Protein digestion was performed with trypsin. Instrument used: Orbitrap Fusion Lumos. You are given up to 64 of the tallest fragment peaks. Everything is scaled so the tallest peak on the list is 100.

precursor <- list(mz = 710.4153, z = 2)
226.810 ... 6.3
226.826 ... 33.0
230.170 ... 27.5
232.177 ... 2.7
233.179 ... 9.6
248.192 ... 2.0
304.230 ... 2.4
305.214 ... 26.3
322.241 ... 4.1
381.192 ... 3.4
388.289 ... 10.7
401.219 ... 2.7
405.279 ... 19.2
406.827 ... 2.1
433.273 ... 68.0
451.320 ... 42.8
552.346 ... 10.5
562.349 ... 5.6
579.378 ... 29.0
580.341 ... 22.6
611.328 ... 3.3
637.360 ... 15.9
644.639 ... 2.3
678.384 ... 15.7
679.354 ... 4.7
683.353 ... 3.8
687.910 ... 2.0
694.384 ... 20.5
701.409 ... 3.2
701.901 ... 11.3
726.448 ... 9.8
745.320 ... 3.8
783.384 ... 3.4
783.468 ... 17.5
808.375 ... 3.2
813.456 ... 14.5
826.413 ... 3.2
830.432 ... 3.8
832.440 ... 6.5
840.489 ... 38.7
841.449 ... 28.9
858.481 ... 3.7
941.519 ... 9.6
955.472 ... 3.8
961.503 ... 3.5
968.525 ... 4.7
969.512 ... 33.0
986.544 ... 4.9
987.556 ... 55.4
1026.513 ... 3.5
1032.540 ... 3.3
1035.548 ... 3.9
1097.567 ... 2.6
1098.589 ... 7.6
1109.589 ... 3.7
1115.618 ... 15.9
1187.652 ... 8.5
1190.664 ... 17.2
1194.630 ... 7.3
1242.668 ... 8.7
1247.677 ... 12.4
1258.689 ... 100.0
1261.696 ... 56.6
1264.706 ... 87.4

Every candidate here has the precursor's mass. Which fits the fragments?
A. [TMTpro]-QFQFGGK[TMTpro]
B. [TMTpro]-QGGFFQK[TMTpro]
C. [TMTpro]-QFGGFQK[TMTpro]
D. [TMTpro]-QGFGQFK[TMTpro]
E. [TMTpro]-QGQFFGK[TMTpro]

Answer: C
Matches (b and y ions) = 6 for A, 8 for B, 12 for C, 8 for D and 4 for E.

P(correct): 99%
Peak identities:
305.214,tag ion
405.279,a1
433.273,b1
451.320,y1
552.346,a2
562.349,y2-17
579.378,y2
580.341,b2
637.360,b3
694.384,b4
701.409,precursor-18^2
701.901,precursor-17^2
726.448,y3
783.468,y4
813.456,a5
840.489,y5
841.449,b5
941.519,a6
969.512,b6
987.556,y6